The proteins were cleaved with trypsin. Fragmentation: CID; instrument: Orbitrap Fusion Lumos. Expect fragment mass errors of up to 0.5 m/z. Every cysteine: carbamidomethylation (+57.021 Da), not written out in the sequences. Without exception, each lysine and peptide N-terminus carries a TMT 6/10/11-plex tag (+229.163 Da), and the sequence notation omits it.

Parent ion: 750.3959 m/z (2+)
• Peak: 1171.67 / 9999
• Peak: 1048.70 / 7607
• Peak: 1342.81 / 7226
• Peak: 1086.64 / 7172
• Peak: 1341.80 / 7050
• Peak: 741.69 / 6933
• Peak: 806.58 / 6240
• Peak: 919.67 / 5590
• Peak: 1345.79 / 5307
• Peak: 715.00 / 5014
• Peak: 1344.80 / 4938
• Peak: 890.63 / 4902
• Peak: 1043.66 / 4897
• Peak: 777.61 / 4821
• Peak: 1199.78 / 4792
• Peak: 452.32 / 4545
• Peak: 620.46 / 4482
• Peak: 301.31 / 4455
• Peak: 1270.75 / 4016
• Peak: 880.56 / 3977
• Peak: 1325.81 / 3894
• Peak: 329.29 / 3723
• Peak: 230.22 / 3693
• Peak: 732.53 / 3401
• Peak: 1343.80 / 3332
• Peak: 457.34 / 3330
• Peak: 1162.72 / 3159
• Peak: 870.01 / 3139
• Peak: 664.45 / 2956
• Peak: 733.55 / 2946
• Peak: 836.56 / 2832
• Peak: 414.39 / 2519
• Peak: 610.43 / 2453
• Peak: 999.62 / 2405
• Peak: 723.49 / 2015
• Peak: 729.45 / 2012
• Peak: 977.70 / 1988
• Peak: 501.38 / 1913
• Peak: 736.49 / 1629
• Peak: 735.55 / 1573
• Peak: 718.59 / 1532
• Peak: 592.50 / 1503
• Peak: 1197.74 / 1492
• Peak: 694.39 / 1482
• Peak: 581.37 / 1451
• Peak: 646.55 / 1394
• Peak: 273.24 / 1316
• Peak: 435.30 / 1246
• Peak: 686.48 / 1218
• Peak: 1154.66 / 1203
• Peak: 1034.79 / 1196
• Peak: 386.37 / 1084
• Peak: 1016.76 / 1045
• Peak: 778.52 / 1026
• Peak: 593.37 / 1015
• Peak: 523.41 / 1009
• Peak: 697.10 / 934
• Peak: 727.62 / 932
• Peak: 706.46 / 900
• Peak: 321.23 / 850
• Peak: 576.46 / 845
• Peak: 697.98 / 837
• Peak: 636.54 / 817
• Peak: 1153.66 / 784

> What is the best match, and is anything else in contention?
VQYWIENYR
ID confidence: 0.99

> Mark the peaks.
mz,ion
301.31,a1
321.23,y2-NH3
329.29,b1
435.30,y3-NH3
452.32,y3
457.34,b2
581.37,y4
592.50,a3
620.46,b3
694.39,y5
741.69,precursor-H2O^2+
806.58,b4
880.56,y6
919.67,b5
1043.66,y7
1048.70,b6
1153.66,y8-H2O
1154.66,y8-NH3
1162.72,b7
1171.67,y8
1325.81,b8

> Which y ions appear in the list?
y3, y4, y5, y6, y7 and y8.

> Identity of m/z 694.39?
The signal at m/z 694.39 is annotated y5: the last 5 residues (IENYR), charge 1+.

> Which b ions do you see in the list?
b1, b2, b3, b4, b5, b6, b7 and b8.

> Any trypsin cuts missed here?
None were missed.